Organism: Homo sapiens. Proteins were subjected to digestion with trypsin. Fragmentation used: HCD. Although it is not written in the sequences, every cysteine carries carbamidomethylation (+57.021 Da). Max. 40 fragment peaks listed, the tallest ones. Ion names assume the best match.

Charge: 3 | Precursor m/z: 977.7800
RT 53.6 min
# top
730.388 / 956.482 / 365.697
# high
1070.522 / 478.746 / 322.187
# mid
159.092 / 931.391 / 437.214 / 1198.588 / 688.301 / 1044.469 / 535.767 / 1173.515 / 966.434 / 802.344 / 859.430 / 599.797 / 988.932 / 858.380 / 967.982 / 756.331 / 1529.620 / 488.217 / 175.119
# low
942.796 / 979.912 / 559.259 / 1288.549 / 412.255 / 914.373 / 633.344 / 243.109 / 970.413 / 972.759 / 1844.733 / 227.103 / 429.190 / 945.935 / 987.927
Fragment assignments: 175.119: y1 +R | 322.187: y2 +F | 437.214: y3 +D | 633.344: y5 +PV | 730.388: y6 +P | 365.697: y6 2+ | 859.430: y7 +E | 956.482: y8 +P | 478.746: y8 2+ | 1070.522: y9 +N | 535.767: y9 2+ | 1198.588: y10 +Q | 599.797: y10 2+ | 488.217: b4 | 559.259: b5 +A | 688.301: b6 +E | 802.344: b7 +N | 931.391: b8 +E | 1044.469: b9 +L | 1173.515: b10 +E | 227.103: internal PE | 243.109: internal QN | 429.190: internal WQN | 159.092: imm. W
Candidate: MLDQAENELENGTTWQNPEPPVDFR isolated at M+1
ID confidence: 85%
Modified residues: none; Calculated mass: 2929.3189 Da; Explained intensity: 85%; Bond coverage: 16 of 24; Protein: U2 small nuclear ribonucleoprotein auxiliary factor 35 kDa subunit-related protein 2 (ZRSR2, Q15696); Organism: Homo sapiens; Observed mass: 2930.318 Da (M+1 peak); Stretches of unproven order: M1-Q4, N11-W15, P21-V22